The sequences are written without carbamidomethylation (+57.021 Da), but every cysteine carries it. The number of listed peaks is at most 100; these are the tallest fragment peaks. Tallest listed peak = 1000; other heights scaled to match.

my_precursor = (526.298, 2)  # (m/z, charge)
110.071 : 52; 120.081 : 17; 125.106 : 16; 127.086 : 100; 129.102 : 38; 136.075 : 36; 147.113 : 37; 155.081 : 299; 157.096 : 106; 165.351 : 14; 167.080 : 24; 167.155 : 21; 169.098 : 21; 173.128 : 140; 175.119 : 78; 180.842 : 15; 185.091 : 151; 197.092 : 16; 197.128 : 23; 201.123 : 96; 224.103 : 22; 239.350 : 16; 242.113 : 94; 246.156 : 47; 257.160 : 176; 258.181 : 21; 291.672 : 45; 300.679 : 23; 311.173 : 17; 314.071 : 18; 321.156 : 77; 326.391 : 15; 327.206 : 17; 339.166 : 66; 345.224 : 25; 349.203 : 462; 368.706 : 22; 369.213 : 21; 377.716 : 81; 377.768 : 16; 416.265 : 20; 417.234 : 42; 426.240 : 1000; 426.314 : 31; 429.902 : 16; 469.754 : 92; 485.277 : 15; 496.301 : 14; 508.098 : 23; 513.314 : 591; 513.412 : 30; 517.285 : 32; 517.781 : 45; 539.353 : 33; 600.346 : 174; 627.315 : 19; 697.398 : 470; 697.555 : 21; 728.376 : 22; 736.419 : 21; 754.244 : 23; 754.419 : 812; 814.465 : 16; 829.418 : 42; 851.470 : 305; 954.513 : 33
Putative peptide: LSPGPSPAVAR
Confidence: 99%
PTMs: none; Theoretical neutral mass: 1050.5822 Da; Precursor neutral mass: 1050.581 Da; Cleavage: one end was not made by the enzyme; Order not shown by the fragments: none
Interpreted peaks: 127.086 [internal PG-CO], 155.081 [internal PG], 157.096 [internal SP-CO], 167.080 [internal SP-H2O], 169.098 [internal PA], 173.128 [a2], 175.119 [y1], 185.091 [internal SP], 201.123 [b2], 224.103 [internal SPG-H2O], 242.113 [internal SPG], 246.156 [y2], 257.160 [y5^2+], 291.672 [y6-H2O^2+], 300.679 [y6^2+], 339.166 [internal SPGP], 345.224 [y3], 349.203 [y7^2+], 368.706 [y8-H2O^2+], 377.716 [y8^2+], 416.265 [y4], 417.234 [y9-H2O^2+], 426.240 [y9^2+], 469.754 [y10^2+], 513.314 [y5], 517.781 [parent-NH3^2+], 600.346 [y6], 697.398 [y7], 754.419 [y8], 851.470 [y9]

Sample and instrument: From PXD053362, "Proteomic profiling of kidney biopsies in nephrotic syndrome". The sample was obtained from Homo sapiens. Sample details: material: laser-microdissected kidney biopsy tissue (FFPE); clinical group: idiopathic nephrotic syndrome. Proteins were proteolysed with trypsin. The spectra come from Orbitrap Exploris 480, and fragmentation was by HCD.